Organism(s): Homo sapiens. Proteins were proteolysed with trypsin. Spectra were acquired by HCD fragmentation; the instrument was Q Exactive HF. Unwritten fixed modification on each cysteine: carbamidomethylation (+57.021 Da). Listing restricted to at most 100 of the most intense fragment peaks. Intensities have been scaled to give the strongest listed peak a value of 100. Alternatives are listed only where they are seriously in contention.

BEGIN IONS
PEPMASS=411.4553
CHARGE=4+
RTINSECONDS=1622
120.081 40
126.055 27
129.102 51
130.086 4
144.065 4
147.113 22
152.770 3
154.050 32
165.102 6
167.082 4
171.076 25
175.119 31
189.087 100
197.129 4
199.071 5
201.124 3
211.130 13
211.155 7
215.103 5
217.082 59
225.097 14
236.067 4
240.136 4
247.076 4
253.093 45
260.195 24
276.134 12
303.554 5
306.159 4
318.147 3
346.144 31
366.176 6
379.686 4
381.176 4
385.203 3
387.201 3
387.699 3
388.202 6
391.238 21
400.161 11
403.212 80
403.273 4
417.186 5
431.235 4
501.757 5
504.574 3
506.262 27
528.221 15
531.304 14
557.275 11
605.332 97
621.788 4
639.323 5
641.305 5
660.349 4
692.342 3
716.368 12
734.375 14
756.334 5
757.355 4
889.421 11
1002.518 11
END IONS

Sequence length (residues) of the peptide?
It contains 13 residues.

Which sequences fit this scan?
IDHFQLDNEKPMR
Assignment confidence: confident
Other contenders: none found

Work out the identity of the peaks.
403.212 is y3 | 120.081 is immonium F | 175.119 is y1 | 528.221 is int DHFQ | 531.304 is y4 | 557.275 is y9-NH3++ | 400.161 is int DHF | 889.421 is y7 | 1002.518 is y8 | 366.176 is b3 | 639.323 is y10++ | 641.305 is b5 | 501.757 is y8++ | 306.159 is y2 | 660.349 is y5 | 387.699 is y6++ | 385.203 is y3-H2O | 201.124 is a2
Another precursor seems to contribute: SEVDMLK (2+), giving 147.113 is y1 | 217.082 is b2 | 260.195 is y2 | 391.238 is y3 | 506.262 is y4 | 605.332 is y5 | 734.375 is y6